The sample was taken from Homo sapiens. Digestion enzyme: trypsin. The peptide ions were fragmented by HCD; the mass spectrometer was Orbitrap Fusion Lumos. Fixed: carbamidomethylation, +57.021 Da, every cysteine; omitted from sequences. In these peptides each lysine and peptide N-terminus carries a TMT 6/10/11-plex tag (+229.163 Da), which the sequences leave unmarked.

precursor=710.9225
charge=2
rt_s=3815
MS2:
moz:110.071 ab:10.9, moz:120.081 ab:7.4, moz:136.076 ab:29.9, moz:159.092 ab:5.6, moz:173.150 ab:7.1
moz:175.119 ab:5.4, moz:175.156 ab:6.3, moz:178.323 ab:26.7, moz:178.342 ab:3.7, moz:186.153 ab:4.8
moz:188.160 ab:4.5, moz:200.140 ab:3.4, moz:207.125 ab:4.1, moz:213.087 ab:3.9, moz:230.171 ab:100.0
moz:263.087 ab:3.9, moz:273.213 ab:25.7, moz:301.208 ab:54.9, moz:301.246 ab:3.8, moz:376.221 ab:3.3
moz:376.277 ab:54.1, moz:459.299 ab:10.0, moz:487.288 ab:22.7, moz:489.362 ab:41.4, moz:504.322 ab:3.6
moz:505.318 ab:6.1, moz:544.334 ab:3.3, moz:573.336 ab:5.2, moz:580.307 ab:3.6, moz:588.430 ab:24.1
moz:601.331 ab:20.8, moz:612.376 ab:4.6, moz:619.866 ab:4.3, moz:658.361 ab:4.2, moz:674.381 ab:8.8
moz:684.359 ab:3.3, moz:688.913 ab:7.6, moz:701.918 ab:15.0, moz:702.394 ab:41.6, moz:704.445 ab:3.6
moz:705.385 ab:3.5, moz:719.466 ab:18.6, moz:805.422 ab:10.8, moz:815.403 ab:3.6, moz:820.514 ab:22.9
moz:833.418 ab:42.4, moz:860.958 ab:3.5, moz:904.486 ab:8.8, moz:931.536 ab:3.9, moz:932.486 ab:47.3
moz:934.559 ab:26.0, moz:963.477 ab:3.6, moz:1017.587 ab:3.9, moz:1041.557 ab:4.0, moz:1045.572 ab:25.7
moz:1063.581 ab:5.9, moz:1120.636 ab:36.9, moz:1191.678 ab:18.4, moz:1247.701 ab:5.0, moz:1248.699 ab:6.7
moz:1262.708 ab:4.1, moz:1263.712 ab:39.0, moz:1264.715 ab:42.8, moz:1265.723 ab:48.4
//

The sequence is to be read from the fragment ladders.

A neutral mass of 1419.830 Da follows from the precursor at m/z 710.9225 with charge 2+.

y ladder, read from the C-terminal end, beginning with water plus a proton (19.018):
y1 376.277: +357.259 = K(+229.16)
y2 489.362: +113.085 = L/I
y3 588.430: +99.068 = V
y4 719.466: +131.036 = M
y5 820.514: +101.048 = T
y6 934.559: +114.045 = N
y7 1120.636: +186.077 = W
MH+ minus the last y ion: 300.20 = A with the terminal +229.16

b series, N-terminal residue first, counted from a proton (1.007):
b1 301.208: +300.201 = A with the terminal +229.16
b2 487.288: +186.080 = W
b3 601.331: +114.043 = N
b5 833.418: +232.087 = a gap (could be M + T, in either order)
b6 932.486: +99.068 = V
b7 1045.572: +113.086 = L/I
(MH+ - H2O) less the final b ion: 357.26 = K(+229.16)

Match: AWNTMVLK, calculated mass 1419.831 Da. The ladders do not distinguish L from I.

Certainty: confident
Identified fragments: 159.092 (immonium W) | 230.171 (intact tag) | 273.213 (a1) | 301.208 (b1) | 376.277 (y1) | 459.299 (a2) | 487.288 (b2) | 489.362 (y2) | 573.336 (a3) | 588.430 (y3) | 601.331 (b3) | 684.359 (b4-H2O) | 701.918 (precursor-H2O^2+) | 719.466 (y4) | 805.422 (a5) | 815.403 (b5-H2O) | 820.514 (y5) | 833.418 (b5) | 932.486 (b6) | 934.559 (y6) | 1045.572 (b7) | 1120.636 (y7)